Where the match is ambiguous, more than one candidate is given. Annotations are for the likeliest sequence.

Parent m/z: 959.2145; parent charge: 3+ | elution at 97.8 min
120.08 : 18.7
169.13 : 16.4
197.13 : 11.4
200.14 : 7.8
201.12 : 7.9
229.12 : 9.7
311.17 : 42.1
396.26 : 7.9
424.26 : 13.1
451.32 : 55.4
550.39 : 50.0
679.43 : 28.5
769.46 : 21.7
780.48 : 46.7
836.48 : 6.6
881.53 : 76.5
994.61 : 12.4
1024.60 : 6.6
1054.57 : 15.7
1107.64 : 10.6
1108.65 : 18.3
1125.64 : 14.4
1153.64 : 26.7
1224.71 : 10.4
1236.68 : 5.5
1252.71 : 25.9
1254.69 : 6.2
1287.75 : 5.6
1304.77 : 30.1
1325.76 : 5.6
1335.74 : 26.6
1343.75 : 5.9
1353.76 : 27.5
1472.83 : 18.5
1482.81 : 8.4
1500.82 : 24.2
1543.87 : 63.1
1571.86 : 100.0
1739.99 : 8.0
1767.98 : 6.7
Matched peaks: 120.08 is imm F | 169.13 is int(PV-28) | 197.13 is int(PV) | 201.12 is a2 | 229.12 is b2 | 311.17 is int(PVN) | 424.26 is int(PVNI) | 451.32 is y1 | 550.39 is y2 | 679.43 is y3 | 769.46 is b7 | 780.48 is y4 | 881.53 is y5 | 994.61 is y6 | 1054.57 is b10 | 1108.65 is y7 | 1125.64 is a11 | 1153.64 is b11 | 1224.71 is a12 | 1252.71 is b12 | 1287.75 is y9-17 | 1304.77 is y9 | 1325.76 is a13 | 1335.74 is b13-18 | 1353.76 is b13 | 1472.83 is a14 | 1482.81 is b14-18 | 1500.82 is b14 | 1543.87 is a15 | 1571.86 is b15 | 1739.99 is a17 | 1767.98 is b17
Peptide candidates:
1. VETGILRPGMVVTFAPVNITTEVK[TMTpro] (confidence 99%)
Modified residues: a TMTpro tag on K24
Formula: C124[13C]7H220N30[15N]2O37S
Explained intensity: 94%
Bonds covered: 15 of 23
Observed mass: 2874.622 Da
Residues the ladder does not order: V1-E2, T3-R7, P8-M10, P16-V17

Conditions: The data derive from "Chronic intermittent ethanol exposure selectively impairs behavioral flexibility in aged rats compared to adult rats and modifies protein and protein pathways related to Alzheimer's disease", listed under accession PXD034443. Sampled organism(s): Rattus norvegicus. The sample: material: hippocampus; time: young adult (8 weeks old at start); tmt mix: ethanol gavage and water gavage rats; fraction: 8. The proteins were cleaved with trypsin. Which instrument? Q Exactive HF.